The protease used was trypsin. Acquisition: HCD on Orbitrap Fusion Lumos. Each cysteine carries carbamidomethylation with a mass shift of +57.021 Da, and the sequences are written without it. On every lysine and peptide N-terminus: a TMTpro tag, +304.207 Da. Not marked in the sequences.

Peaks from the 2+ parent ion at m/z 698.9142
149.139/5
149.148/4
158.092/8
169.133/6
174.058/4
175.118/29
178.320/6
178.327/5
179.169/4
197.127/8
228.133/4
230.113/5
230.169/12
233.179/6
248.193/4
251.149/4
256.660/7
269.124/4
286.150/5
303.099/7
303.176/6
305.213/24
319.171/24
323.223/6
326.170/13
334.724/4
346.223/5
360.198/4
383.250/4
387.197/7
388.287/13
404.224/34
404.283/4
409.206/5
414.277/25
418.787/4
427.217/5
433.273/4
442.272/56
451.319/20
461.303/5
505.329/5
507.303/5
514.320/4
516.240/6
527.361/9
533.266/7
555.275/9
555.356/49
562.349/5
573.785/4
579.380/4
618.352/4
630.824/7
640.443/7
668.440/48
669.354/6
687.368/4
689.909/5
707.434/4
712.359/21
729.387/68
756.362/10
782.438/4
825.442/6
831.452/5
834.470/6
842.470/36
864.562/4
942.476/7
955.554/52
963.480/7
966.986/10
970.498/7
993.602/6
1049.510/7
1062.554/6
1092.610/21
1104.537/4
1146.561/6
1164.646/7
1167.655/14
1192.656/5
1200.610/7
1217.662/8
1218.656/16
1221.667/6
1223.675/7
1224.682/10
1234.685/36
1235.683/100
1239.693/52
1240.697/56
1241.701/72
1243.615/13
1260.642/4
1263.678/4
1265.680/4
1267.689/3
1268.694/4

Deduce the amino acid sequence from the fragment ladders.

The neutral mass calculated from the precursor m/z 698.9142 and charge 2+ is 1395.814 Da.

The y ladder begins at 19.018 (water plus a proton) and is read from the C-terminus:
y1 175.118: +156.100 = R
y2 303.176: +128.058 = Q
y3 404.224: +101.048 = T
y4 533.266: +129.042 = E
y6 729.387: +196.121 = perhaps P + V (order unknown)
y7 842.470: +113.083 = L/I
y8 955.554: +113.084 = L/I
From the final y ion to the full peptide (MH+): 441.27 = H with the terminal +304.21

With a proton (1.007) as the starting point, the b ladder from the N-terminus reads:
b1 442.272: +441.265 = H with the terminal +304.21
b2 555.356: +113.084 = L/I
b3 668.440: +113.084 = L/I
b5 864.562: +196.122 = perhaps P + V (order unknown)
b6 993.602: +129.040 = E
From the last b ion to the whole peptide (MH+, less water): 385.21 = a gap (residues unknown)

These singly charged ions give only part of the sequence: HLL[196.122 Da]ETQR. Mass does not tell L from I, so L stands for either.

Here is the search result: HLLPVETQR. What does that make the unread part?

196.122 Da is PV, whose residues add up to 196.121.
The peptide's calculated mass is 1395.816 Da.

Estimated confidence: almost certain
Peak assignments:
- 729.387: y6+
- 442.272: b1+
- 955.554: y8+
- 555.356: b2+
- 668.440: b3+
- 842.470: y7+
- 404.224: y3+
- 175.118: y1+
- 414.277: a1+
- 305.213: whole tag
- 712.359: y6-NH3+
- 326.170: int. PVE
- 555.275: int. PVETQ
- 527.361: a2+
- 158.092: y1-NH3+
- 640.443: a3+
- 533.266: y4+
- 387.197: y3-NH3+
- 825.442: y7-NH3+
- 303.176: y2+
- 516.240: y4-NH3+
- 993.602: b6+
- 427.217: int. PVET
- 286.150: y2-NH3+
- 689.909: p-H2O++
- 864.562: b5+
- 383.250: b4++